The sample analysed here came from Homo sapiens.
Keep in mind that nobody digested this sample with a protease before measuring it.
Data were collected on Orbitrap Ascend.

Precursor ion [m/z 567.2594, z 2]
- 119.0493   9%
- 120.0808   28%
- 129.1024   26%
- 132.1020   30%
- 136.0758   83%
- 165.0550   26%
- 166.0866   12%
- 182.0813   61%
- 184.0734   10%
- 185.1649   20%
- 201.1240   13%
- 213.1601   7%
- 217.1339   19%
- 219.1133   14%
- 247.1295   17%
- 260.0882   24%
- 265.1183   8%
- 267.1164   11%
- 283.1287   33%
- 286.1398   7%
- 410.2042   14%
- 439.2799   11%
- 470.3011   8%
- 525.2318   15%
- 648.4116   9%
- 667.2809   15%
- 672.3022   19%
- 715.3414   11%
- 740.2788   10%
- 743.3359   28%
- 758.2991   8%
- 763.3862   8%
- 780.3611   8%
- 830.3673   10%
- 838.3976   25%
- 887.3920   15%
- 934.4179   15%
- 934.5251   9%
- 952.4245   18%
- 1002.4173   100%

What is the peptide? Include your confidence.
* FPPSQDASGDL: 0.99

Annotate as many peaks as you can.
ion	m/z
y(1)+	132.10
y(2)+	247.13
b(6)+	672.30
b(7)+	743.34
b(8)+	830.37
b(9)+	887.39
b(10)+	1002.42
y(3)-H2O+	286.14
a(2)+	217.13
a(7)+	715.34
int(SGD)	260.09
int(PPSQ)	410.20
int(PPSQD)	525.23
immonium F	120.08